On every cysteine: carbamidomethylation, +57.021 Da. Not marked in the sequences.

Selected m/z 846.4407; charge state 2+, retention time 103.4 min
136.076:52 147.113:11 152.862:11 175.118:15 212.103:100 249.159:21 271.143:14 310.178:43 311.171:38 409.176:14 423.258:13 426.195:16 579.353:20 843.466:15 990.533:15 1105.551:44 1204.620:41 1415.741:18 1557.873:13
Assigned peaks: y1 at 147.11, y2 at 310.18, y3 at 423.26, y5 at 579.35, y7 at 843.47, y8 at 990.53, y9 at 1105.55, y10 at 1204.62, y12 at 1415.74, a2 at 249.16, int. PN at 212.10, int. PNV at 311.17, imm(Y) at 136.08
Matches:
#1 LYPNVDFYTGVIYK (confidence 99%)
Elemental formula: C83H118N16O22
Error: +3.7 ppm
Explained intensity: 84%
Cleavages seen: 9 of 13
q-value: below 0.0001
Neutral mass: 1690.867 Da
Order not fixed by the main ion series: L1-Y2, P3-N4, Y8-T9, G10-V11

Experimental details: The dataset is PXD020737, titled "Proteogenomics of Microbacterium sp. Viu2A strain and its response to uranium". This sample is of Microbacterium sp. origin. Experimental condition: strain: Viu2A. Cleaved with trypsin. Analysis was carried out on Q Exactive HF.